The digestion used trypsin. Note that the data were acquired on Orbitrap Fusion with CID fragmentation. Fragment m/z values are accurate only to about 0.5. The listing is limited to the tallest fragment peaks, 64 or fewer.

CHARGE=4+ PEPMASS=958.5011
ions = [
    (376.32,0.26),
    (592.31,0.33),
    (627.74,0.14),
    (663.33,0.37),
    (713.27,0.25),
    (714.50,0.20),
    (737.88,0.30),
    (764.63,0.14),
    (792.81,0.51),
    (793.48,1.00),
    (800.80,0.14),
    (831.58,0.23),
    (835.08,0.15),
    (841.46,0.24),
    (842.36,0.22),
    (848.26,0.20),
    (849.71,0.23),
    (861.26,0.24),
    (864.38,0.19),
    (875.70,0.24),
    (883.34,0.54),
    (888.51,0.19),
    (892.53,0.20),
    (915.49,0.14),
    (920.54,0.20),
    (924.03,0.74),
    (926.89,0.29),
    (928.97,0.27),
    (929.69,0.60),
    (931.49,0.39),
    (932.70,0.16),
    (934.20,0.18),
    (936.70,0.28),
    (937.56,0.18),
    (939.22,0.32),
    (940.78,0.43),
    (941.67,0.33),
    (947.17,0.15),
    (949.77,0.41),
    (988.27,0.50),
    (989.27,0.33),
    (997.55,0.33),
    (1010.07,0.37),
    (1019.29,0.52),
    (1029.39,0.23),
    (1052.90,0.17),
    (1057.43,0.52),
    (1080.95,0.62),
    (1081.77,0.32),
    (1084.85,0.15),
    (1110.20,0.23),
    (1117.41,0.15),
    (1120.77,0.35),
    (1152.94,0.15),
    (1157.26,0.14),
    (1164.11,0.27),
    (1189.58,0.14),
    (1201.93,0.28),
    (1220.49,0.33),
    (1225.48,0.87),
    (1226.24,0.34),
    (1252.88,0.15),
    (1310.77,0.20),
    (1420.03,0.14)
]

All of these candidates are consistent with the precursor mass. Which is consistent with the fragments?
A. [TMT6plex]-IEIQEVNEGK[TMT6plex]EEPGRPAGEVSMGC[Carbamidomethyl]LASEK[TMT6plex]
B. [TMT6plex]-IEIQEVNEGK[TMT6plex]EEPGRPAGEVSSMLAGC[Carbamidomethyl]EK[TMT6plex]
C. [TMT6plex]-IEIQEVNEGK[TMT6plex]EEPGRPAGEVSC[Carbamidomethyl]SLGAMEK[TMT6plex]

A, peptide [TMT6plex]-IEIQEVNEGK[TMT6plex]EEPGRPAGEVSMGC[Carbamidomethyl]LASEK[TMT6plex]. Matched b and y ions per candidate: 23 for A, 17 for B and 17 for C.

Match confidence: 99%
Fragment annotation: 376.32 y1, 592.31 y3, 663.33 y4, 713.27 b4, 864.38 y20+++ or b11++, 883.34 y21+++, 928.97 b12++, 936.70 y6, 937.56 y6 13C, 939.22 y16++, 988.27 y17++, 1019.29 b24+++, 1052.90 y18++, 1117.41 y19++, 1120.77 y27+++, 1310.77 y10 or b20++, 1420.03 b22++